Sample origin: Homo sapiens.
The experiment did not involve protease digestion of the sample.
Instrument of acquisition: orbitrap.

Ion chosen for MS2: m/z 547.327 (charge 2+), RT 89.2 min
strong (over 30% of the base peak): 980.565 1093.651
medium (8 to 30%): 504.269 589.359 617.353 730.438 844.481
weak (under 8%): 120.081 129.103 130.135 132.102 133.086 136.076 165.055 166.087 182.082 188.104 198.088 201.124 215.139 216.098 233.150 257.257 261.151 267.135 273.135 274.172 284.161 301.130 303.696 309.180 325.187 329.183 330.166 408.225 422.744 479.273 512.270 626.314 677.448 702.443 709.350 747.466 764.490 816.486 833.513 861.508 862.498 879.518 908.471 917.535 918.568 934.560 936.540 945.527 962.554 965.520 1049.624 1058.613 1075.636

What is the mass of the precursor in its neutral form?
The value is 1092.639 Da, the product of (m/z − 1.00728) and 2.

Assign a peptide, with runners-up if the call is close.
1. (-17.03)-QPRRLLNTL, probability 0.99

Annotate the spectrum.
mz,ion
132.102,y1
215.139,y2-H2O
233.150,y2
261.151,b4²⁺
309.180,b5-NH3²⁺
329.183,y3-H2O
330.166,y3-NH3
422.744,b7-NH3²⁺
504.269,b4-NH3
617.353,b5-NH3
730.438,b6-NH3
747.466,b6
833.513,a7
844.481,b7-NH3
861.508,b7
934.560,a8
945.527,b8-NH3
962.554,b8
1093.651,p